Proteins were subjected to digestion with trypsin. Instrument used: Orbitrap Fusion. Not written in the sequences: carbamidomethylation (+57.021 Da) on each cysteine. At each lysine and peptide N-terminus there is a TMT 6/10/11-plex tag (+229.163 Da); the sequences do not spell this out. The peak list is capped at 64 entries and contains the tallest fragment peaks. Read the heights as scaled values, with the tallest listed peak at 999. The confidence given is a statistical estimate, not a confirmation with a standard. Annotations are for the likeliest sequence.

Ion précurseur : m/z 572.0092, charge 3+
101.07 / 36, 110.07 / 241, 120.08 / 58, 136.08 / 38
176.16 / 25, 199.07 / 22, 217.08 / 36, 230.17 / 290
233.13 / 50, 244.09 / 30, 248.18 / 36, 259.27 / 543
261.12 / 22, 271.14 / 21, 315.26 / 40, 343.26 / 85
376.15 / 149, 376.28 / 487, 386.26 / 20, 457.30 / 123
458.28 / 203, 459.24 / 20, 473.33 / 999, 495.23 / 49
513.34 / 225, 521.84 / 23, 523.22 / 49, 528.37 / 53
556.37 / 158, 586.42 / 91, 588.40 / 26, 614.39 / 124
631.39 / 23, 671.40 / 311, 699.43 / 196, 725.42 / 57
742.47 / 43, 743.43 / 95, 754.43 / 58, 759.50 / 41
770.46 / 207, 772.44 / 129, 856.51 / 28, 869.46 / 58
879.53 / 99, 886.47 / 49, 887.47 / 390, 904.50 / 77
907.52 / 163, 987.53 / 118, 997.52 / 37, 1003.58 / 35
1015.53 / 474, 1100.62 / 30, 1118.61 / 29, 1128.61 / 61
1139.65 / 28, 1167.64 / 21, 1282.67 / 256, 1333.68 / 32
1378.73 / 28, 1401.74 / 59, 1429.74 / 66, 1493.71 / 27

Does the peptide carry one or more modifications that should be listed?
Negative.

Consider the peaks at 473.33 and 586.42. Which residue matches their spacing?
They sit 113.09 apart, and that matches leucine or isoleucine (L/I) (residue mass 113.08).

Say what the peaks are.
376.28 → y1
473.33 → y2
586.42 → y3
343.26 → b1
457.30 → b2
556.37 → b3
671.40 → b4
772.44 → b5
887.47 → b6
1015.53 → b7
1128.61 → b8
754.43 → b5-H2O
869.46 → b6-H2O
997.52 → b7-H2O
315.26 → a1
528.37 → a3
987.53 → a7
1100.62 → a8
199.07 → int(DT-H2O)
217.08 → int(DT)
244.09 → int(DQ)
101.07 → imm. Q
230.17 → tag ion

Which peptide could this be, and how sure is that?
INVDTDQIIPK
Confidence in the match: 0.99

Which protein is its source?
3-isopropylmalate dehydratase small subunit (leuD, P94568), residues 17 to 27.

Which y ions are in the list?
y1, y2 and y3.

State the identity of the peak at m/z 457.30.
m/z 457.30 is identified as b2, representing the first 2 residues (IN), charge 1+.

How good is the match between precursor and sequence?
Theory gives m/z 572.0099; the error is then -1.2 ppm.